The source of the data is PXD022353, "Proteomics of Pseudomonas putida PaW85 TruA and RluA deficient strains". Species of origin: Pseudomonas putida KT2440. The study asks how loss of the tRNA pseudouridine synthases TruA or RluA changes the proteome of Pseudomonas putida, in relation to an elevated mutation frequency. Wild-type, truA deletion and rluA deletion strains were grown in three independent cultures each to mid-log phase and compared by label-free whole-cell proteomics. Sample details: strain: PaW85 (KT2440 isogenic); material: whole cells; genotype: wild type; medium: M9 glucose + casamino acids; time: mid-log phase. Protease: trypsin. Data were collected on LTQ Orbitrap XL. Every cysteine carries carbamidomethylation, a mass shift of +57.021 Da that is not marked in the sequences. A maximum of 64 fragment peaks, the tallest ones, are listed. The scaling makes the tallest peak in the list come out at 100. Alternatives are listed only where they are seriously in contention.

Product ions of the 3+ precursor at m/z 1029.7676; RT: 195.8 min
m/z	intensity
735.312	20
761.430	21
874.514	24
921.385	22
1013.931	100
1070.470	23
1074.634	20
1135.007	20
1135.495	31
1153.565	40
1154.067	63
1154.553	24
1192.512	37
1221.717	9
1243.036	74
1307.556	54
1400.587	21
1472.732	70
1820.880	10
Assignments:
735.312 → y12(2+)
921.385 → y14(2+)
1013.931 → y16(2+)
1070.470 → y17(2+)
1135.007 → y18(2+)
1192.512 → y19(2+)
1243.036 → y20(2+)
1307.556 → y21(2+)
1400.587 → y23(2+)
Candidate sequences:
#1 ESAGEETDELGQWWTDYQDANDSERR: 0.90
Modifications: none; Monoisotopic mass: 3086.2762 Da; Error: +1.5 ppm; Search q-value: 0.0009; Organism: Pseudomonas putida; Neutral mass: 3086.281 Da; Stretches of unproven order: E1-A3, G4-E5, G11-Q12, T15-R26